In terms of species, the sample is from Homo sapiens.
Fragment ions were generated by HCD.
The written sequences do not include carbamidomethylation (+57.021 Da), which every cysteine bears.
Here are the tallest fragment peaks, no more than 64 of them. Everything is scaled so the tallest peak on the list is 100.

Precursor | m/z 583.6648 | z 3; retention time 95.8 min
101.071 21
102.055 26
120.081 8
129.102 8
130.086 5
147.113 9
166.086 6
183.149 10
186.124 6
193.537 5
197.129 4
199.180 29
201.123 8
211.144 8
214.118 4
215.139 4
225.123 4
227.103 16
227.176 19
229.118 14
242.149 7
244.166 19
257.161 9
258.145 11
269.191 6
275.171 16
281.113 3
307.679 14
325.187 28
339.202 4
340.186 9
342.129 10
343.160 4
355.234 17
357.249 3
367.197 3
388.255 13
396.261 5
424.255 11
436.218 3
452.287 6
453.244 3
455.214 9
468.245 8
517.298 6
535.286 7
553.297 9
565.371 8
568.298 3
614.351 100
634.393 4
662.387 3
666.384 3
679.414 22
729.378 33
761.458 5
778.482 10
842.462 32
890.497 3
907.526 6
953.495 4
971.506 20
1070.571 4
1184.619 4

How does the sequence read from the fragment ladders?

With m/z 583.6648 and charge 3+, the precursor has a neutral mass of 1747.973 Da.

y ions, from the C-terminus, starting at water plus a proton (19.018):
y1 147.113: +128.095 = K
y2 275.171: +128.058 = Q
y3 388.255: +113.084 = L/I
y4 517.298: +129.043 = E
y5 614.351: +97.053 = P
y6 729.378: +115.027 = D
y7 842.462: +113.084 = L/I
y8 971.506: +129.044 = E
y9 1070.571: +99.065 = V
y10 1184.619: +114.048 = N
Going from the last y ion to the whole peptide (MH+): 564.36 = a gap, left open

b series from the N-terminal end, starting value H+ (1.007):
b2 227.176: +226.169 = possibly L/I + L/I
b3 355.234: +128.058 = Q
b4 452.287: +97.053 = P
b5 565.371: +113.084 = L/I
b6 679.414: +114.043 = N
b7 778.482: +99.068 = V
b8 907.526: +129.044 = E

What the steps support is [226.169 Da]QPLNVELDPELQK; they leave the rest open. L is written for L/I.

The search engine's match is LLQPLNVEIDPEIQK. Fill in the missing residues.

226.169 = LL (calculated 226.168)
The peptide's calculated mass is 1747.972 Da.

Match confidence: high, 99%
Fragment ions: 614.351 y5; 729.378 y6; 842.462 y7; 199.180 a2; 325.187 internal PLN; 102.055 imm. E; 679.414 b6; 101.071 imm. Q; 971.506 y8; 227.176 b2; 355.234 b3; 275.171 y2; 227.103 internal PE; 307.679 y5 2+; 229.118 internal VE; 388.255 y3; 424.255 internal PLNV; 258.145 y2-NH3; 778.482 b7; 342.129 internal DPE; 183.149 internal PL-CO; 455.214 internal EIDP; 147.113 y1; 257.161 y2-H2O; 340.186 internal PEI; 553.297 internal PLNVE; 211.144 internal PL; 201.123 internal VE-CO; 468.245 internal PEIQ; 129.102 y1-H2O; 565.371 b5; 242.149 internal LQ; 517.298 y4; 186.124 internal NV-CO; 452.287 b4; 907.526 b8; 130.086 y1-NH3; 761.458 b7-NH3; 953.495 y8-H2O; 339.202 internal LQP; 1070.571 y9; 1184.619 y10; 214.118 internal NV; 343.160 internal NVE; 890.497 b8-NH3; 666.384 internal PLNVEI; 453.244 internal QPLN; 662.387 b6-NH3